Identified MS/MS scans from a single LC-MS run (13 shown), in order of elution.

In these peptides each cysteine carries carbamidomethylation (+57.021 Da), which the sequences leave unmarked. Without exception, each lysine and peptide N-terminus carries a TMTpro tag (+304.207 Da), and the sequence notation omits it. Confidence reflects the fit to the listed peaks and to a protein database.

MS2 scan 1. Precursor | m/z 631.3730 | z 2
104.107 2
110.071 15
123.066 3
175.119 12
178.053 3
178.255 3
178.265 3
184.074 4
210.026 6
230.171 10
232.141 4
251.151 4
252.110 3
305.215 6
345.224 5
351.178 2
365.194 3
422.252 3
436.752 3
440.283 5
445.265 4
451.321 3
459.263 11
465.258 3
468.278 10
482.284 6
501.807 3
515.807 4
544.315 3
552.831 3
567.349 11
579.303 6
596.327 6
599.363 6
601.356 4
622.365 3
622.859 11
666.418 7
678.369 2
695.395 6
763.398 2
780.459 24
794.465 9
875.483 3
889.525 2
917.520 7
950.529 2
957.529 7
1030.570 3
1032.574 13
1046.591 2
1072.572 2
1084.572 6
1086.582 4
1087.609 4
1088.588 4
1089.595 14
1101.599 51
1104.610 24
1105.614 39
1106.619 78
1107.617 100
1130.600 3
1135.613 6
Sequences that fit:
1. YVVNHLGR, probability 0.99
Monoisotopic mass: 1260.7263 Da; Measured neutral mass: 1260.731 Da
Interpreted peaks: b4 at 780.459, immonium H at 110.071, y1 at 175.119, prec-NH3²⁺ at 622.859, b5²⁺ at 459.263, b2 at 567.349, b1 at 468.278, y7 at 794.465, b3 at 666.418, b5 at 917.520, y4 at 482.284, tag ion at 305.215, y6 at 695.395, y5 at 596.327, y5-NH3 at 579.303, y3 at 345.224, a1 at 440.283, y2 at 232.141, b6²⁺ at 515.807, y4-NH3 at 465.258, prec-H2O²⁺ at 622.365, int. NHL at 365.194, b7²⁺ at 544.315, a5 at 889.525, y6-NH3 at 678.369, int. VNH at 351.178

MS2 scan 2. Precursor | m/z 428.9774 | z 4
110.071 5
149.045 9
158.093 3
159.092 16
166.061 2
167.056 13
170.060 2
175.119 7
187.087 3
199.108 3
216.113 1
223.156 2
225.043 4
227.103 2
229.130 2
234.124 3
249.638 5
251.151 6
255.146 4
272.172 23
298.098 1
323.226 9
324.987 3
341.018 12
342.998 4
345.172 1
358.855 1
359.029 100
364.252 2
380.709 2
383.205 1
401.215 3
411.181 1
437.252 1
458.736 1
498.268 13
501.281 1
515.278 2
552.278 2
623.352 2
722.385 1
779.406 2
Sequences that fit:
1. LHCSVAGWPEPR, probability 0.90
Monoisotopic mass: 1711.8789 Da; Measured neutral mass: 1711.880 Da
Interpreted peaks: y2 at 272.172, immonium W at 159.092, y4 at 498.268, y1 at 175.119, immonium H at 110.071, y4²⁺ at 249.638, y2-NH3 at 255.146, y1-NH3 at 158.093, y3 at 401.215, b7²⁺ at 515.278, y3-H2O at 383.205

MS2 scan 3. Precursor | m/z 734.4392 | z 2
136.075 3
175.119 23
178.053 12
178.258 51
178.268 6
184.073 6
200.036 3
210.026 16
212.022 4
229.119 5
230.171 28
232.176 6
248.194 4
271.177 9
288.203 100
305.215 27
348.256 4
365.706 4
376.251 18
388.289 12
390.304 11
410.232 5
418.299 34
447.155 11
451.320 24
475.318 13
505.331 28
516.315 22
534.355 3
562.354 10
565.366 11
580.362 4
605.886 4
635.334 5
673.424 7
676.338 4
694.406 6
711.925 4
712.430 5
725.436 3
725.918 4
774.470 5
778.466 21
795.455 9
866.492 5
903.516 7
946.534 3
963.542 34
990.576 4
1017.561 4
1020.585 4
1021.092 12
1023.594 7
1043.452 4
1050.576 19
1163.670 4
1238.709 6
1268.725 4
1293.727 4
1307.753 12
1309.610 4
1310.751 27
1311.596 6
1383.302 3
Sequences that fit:
1. LSPATENK, probability 0.99
Monoisotopic mass: 1466.8590 Da; Measured neutral mass: 1466.864 Da
Interpreted peaks: y6 at 963.542, b1 at 418.299, b2 at 505.331, tag ion at 305.215, y1 at 451.320, y7 at 1050.576, a1 at 390.304, y2 at 565.366, y4 at 795.455, b4 at 673.424, b6 at 903.516, y3 at 694.406, y5 at 866.492, b5 at 774.470, b7 at 1017.561, prec-NH3²⁺ at 725.918, prec-H2O²⁺ at 725.436

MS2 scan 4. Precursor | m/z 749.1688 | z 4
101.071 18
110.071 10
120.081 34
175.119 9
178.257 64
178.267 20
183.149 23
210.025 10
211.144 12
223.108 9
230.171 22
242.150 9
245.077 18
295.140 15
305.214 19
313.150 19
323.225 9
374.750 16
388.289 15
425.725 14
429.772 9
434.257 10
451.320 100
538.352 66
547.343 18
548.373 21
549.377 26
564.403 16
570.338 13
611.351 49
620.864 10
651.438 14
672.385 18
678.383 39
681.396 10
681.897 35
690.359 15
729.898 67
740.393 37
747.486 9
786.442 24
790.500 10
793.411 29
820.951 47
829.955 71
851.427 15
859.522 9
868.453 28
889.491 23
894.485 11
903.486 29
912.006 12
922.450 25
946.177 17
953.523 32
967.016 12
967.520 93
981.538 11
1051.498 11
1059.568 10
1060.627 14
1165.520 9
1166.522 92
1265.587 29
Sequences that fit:
1. AISSEGARPAVDLSFQPSQPLSK, probability 0.99
Monoisotopic mass: 2992.6479 Da; Measured neutral mass: 2992.646 Da
Interpreted peaks: y1 at 451.320, b16²⁺ at 967.520, b14²⁺ at 829.955, b12²⁺ at 729.898, y2 at 538.352, b14-H2O²⁺ at 820.951, immonium F at 120.081, b15²⁺ at 903.486, b13²⁺ at 786.442, int. PL-CO at 183.149, a3 at 548.373, int. QPS at 313.150, tag ion at 305.214, immonium Q at 101.071, b11²⁺ at 672.385, y4²⁺ at 374.750, int. QPS-H2O at 295.140, y3 at 651.438, y7 at 1060.627, int. PL at 211.144, b15-H2O²⁺ at 894.485, b18²⁺ at 1059.568, y5-NH3 at 859.522, y5-H2O²⁺ at 429.772
Likely interfering peptide: ELMDEEDVLQECK (3+, m/z 749.38): b2 at 547.343, y2 at 611.351, b3 at 678.383, y3 at 740.393, b4 at 793.411, y4 at 868.453, b5 at 922.450, y5 at 981.538, b6 at 1051.498, b7 at 1166.522, b8 at 1265.587

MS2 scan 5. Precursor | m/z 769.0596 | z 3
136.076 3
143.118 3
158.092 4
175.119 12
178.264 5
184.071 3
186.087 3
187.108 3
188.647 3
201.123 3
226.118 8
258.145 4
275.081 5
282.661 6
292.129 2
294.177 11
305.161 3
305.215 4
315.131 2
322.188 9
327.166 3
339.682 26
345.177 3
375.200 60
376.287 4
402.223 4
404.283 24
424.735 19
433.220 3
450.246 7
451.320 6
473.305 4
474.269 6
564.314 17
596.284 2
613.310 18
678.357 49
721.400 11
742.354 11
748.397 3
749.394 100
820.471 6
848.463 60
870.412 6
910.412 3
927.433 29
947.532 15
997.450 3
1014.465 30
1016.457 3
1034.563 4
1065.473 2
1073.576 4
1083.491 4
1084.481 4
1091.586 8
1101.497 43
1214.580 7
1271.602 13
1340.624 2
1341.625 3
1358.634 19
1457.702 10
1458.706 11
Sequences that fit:
1. VCNAVVSGLSSGQEYQFR, probability 0.99
Monoisotopic mass: 2304.1493 Da; Measured neutral mass: 2304.157 Da
Interpreted peaks: b4 at 749.394, b5 at 848.463, b3 at 678.357, y9 at 1101.497, y8 at 1014.465, y7 at 927.433, b1 at 404.283, y12 at 1358.634, y4 at 613.310, b2 at 564.314, b6 at 947.532, y11 at 1271.602, y1 at 175.119, y5 at 742.354, y13 M+1 at 1458.706, a4 at 721.400, y13 at 1457.702, y2 at 322.188, b8 at 1091.586, y10 at 1214.580, y3 at 450.246, y6 at 870.412, a5 at 820.471, int. CN at 275.081, b7 at 1034.563, int. SGL at 258.145, tag ion at 305.215, y1-NH3 at 158.092, b8-H2O at 1073.576, y9-H2O at 1083.491, a1 at 376.287, y12-H2O M+1 at 1341.625, y2-NH3 at 305.161, int. NA at 186.087, int. VS at 187.108, immonium Y at 136.076, y7-NH3 at 910.412, int. SGLS at 345.177, int. LS at 201.123, y3-NH3 at 433.220, int. YQ at 292.129, y12-H2O at 1340.624, int. GQE at 315.131, y4-NH3 at 596.284

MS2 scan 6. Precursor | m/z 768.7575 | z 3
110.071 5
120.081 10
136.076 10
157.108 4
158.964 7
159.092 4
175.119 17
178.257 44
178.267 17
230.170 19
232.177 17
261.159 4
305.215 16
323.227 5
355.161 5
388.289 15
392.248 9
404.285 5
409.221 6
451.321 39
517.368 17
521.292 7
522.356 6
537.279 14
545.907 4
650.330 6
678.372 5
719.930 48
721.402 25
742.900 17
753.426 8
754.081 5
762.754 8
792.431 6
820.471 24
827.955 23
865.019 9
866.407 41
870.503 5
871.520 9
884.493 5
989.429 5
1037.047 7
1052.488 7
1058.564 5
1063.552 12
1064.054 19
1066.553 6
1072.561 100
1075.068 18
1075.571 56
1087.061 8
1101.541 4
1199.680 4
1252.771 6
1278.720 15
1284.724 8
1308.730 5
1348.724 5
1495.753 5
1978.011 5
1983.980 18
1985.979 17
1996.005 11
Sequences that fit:
1. SEETDWKVAIQSFR, probability 0.99
Monoisotopic mass: 2303.2407 Da; Measured neutral mass: 2303.251 Da
Interpreted peaks: y9²⁺ at 719.930, b5 at 866.407, y6 at 721.402, y7 at 820.471, b9²⁺ at 827.955, y1 at 175.119, b7²⁺ at 742.900, tag ion at 305.215, y4 at 537.279, immonium F at 120.081, b1 at 392.248, prec-H2O³⁺ at 762.754, b6 at 1052.488, b2 at 521.292, b8²⁺ at 792.431, b3 at 650.330, y3 at 409.221, y8 at 1252.771, b10²⁺ at 884.493, y1-H2O at 157.108, immonium W at 159.092

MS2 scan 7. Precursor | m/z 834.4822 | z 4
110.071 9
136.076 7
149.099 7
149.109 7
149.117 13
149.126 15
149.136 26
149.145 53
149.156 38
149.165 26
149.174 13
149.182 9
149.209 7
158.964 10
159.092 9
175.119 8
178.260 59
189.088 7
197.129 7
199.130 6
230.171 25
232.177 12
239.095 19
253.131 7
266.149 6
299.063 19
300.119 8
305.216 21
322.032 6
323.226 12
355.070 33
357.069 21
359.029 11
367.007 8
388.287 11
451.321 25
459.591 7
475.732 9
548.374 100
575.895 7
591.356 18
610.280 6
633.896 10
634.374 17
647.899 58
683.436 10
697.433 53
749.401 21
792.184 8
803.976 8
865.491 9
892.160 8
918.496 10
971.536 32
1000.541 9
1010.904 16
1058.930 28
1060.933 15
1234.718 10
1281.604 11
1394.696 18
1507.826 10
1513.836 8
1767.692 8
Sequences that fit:
1. LTDDKLVPDDDYWGKIPK, probability 0.99
Monoisotopic mass: 3333.8967 Da; Measured neutral mass: 3333.900 Da
Interpreted peaks: y2 at 548.374, b6²⁺ at 647.899, b7²⁺ at 697.433, y11²⁺ at 971.536, y1 at 451.321, tag ion at 305.216, b4 at 749.401, b5²⁺ at 591.356, b3 at 634.374, b11²⁺ at 918.496, y9²⁺ at 865.491, immonium W at 159.092, b15³⁺ at 892.160, immonium Y at 136.076, y5²⁺ at 575.895

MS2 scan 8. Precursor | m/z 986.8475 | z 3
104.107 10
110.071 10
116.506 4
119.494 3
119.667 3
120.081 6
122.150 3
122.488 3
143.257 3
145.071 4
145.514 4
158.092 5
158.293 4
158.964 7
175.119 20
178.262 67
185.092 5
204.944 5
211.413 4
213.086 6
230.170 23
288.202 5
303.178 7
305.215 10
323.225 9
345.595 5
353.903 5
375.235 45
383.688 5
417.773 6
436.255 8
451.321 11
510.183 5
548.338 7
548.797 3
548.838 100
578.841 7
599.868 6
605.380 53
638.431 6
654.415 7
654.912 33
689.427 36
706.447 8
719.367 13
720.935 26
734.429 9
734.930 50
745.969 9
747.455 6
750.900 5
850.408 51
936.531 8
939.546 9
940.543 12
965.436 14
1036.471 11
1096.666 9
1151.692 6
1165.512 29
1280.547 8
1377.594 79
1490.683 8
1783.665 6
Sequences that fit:
1. MKLDIVCIPDEADMGTADSLR, probability 0.99
Monoisotopic mass: 2957.5157 Da; Measured neutral mass: 2957.521 Da
Interpreted peaks: b4²⁺ at 548.838, y13 at 1377.594, b5²⁺ at 605.380, y8 at 850.408, b7²⁺ at 734.930, y3 at 375.235, b6²⁺ at 654.912, y11 at 1165.512, y1 at 175.119, y9 at 965.436, y7 at 719.367, y10 at 1036.471, tag ion at 305.215, b4 at 1096.666, y14 at 1490.683, b1 at 436.255, y12 at 1280.547, int. PD at 213.086, y2 at 288.202, int. PD-CO at 185.092, y1-NH3 at 158.092

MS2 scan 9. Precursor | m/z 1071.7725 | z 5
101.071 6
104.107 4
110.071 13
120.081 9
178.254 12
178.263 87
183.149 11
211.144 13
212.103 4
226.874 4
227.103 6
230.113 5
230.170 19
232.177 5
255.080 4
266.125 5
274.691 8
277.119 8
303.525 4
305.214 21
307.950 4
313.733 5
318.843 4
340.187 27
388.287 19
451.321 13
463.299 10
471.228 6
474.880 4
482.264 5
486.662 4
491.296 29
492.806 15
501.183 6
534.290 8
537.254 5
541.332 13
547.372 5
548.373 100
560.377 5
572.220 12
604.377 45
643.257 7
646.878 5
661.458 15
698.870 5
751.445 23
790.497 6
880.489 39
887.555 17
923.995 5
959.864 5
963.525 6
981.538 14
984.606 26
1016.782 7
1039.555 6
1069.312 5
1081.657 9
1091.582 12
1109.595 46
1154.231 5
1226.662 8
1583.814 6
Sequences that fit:
1. WLFETQPLEMIHQQEQQKPEEEEGKGPGGPPPELPK, probability 0.90
Monoisotopic mass: 5353.8439 Da; Measured neutral mass: 5353.826 Da
Interpreted peaks: y2 at 548.373, b6 at 1109.595, b2 at 604.377, b4 at 880.489, b1 at 491.296, int. PLE at 340.187, y6 at 984.606, b3 at 751.445, tag ion at 305.214, y5 at 887.555, y6²⁺ at 492.806, y3 at 661.458, b5 at 981.538, immonium H at 110.071, int. PL at 211.144, y7²⁺ at 541.332, y1 at 451.321, b6-H2O at 1091.582, int. PL-CO at 183.149, a1 at 463.299, y7 at 1081.657, immonium F at 120.081, y2²⁺ at 274.691, y18²⁺ at 1226.662, int. PPPEL at 534.290, int. FE at 277.119, int. PLEM at 471.228, int. PE at 227.103, b5-H2O at 963.525, immonium Q at 101.071, y4 at 790.497, int. HQ at 266.125, y10²⁺ at 646.878, int. TQ at 230.113, int. GPG at 212.103

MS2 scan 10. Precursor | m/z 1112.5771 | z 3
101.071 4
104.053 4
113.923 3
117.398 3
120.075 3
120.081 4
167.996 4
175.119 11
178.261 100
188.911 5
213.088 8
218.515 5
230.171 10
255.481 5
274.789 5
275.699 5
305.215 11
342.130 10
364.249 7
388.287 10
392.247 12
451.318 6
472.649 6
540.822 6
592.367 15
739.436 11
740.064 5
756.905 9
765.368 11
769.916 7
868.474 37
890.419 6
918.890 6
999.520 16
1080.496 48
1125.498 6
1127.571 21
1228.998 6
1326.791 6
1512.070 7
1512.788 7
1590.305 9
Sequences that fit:
1. SLSFEMQPDELLEKPMSPMQYAR, probability 0.90
Monoisotopic mass: 3334.6897 Da; Measured neutral mass: 3334.709 Da
Interpreted peaks: y9 at 1080.496, b5 at 868.474, b7 at 1127.571, b6 at 999.520, b3 at 592.367, b1 at 392.247, b4 at 739.436, y6 at 765.368, y1 at 175.119, tag ion at 305.215, int. PDE at 342.130, y10²⁺ at 756.905, int. PD at 213.088, a1 at 364.249, y10 at 1512.788, immonium Q at 101.071, immonium F at 120.081, immonium M at 104.053

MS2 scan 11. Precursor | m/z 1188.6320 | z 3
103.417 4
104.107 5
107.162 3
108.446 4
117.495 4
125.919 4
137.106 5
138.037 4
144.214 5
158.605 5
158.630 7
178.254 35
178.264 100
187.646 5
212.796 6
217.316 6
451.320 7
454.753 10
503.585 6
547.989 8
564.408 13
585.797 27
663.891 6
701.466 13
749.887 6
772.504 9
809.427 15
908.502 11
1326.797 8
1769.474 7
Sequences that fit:
1. GHFYVFDVLDQDGNIVNPSEIQAHLK, probability 0.90
Monoisotopic mass: 3562.8706 Da; Measured neutral mass: 3562.874 Da
Interpreted peaks: b7²⁺ at 585.797, b4 at 809.427, y3 at 701.466, y2 at 564.408, b5 at 908.502, b5²⁺ at 454.753, y4 at 772.504, y9 at 1326.797, y1 at 451.320, y9²⁺ at 663.891

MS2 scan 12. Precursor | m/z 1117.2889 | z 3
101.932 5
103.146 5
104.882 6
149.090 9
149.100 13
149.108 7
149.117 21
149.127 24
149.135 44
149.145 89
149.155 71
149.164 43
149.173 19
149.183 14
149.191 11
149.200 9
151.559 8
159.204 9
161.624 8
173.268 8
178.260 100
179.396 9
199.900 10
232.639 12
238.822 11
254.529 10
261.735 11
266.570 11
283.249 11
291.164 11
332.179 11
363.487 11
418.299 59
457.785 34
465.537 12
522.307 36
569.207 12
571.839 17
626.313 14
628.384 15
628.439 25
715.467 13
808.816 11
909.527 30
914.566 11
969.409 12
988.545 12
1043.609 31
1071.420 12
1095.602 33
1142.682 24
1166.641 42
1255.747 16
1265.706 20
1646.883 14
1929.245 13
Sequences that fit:
1. IPLSQAEVIQEGSDVTLVAWGTQVHVIR, probability 0.90
Monoisotopic mass: 3348.8366 Da; Measured neutral mass: 3348.845 Da
Interpreted peaks: b1 at 418.299, y10 at 1166.641, y9 at 1095.602, b7 at 1043.609, y8 at 909.527, b3 at 628.439, b8 at 1142.682, y11 at 1265.706, b9 at 1255.747, int. PLSQAE at 626.313, b4 at 715.467, b6 at 914.566

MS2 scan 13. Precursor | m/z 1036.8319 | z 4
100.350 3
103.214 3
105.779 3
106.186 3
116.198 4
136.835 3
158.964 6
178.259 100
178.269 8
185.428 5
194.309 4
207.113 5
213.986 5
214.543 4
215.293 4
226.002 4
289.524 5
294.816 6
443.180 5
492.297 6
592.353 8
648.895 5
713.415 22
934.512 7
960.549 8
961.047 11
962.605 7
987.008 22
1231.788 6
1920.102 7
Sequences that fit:
1. KMDVTIEPSEEPLFPADELYGIVGANLKR, probability 0.90
Monoisotopic mass: 4143.2748 Da; Measured neutral mass: 4143.298 Da
Interpreted peaks: b7²⁺ at 713.415, y15²⁺ M+1 at 961.047, b5²⁺ at 592.353, y15²⁺ at 960.549, y6 at 962.605, y15 at 1920.102, b11²⁺ at 934.512, b3²⁺ at 492.297, y9 at 1231.788, int. EPSE at 443.180, b6²⁺ at 648.895

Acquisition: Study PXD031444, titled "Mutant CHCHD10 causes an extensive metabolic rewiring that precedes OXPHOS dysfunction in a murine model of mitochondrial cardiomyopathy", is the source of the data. Taxon: Mus musculus. Sample conditions: material: heart. The digest was prepared with trypsin. Fragmentation by HCD; spectra measured on Orbitrap Fusion Lumos.